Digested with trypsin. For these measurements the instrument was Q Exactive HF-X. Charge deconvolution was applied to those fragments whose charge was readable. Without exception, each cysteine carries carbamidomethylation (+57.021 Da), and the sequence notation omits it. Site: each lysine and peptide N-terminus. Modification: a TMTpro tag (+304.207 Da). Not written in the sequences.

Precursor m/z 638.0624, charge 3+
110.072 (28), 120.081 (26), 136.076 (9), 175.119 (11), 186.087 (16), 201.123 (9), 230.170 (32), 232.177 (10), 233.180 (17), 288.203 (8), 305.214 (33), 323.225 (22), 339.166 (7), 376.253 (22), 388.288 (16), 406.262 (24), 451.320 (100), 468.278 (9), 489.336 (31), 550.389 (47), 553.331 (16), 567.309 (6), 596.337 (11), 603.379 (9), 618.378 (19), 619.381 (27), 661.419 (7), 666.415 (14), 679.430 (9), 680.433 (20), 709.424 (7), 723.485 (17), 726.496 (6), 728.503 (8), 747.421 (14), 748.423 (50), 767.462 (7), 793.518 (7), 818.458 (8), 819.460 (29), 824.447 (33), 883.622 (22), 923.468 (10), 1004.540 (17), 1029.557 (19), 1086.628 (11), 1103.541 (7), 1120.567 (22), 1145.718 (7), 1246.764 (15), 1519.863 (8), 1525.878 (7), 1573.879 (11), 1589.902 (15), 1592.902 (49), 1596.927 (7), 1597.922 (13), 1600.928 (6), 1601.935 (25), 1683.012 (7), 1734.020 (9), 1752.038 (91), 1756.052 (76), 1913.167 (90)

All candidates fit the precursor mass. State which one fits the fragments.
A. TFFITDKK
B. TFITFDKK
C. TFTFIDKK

TFITFDKK, labeled B. The counts of b and y ions that match are 6 for A, 10 for B and 6 for C.

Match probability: 0.99
Fragment matches:
F immonium: 120.08
tag ion: 305.21
b1: 406.26
y1: 451.32
b2: 553.33
b3: 666.42
y6++: 680.43
b4: 767.46
y2: 883.62
b6: 1029.56
y4: 1145.72
y5: 1246.76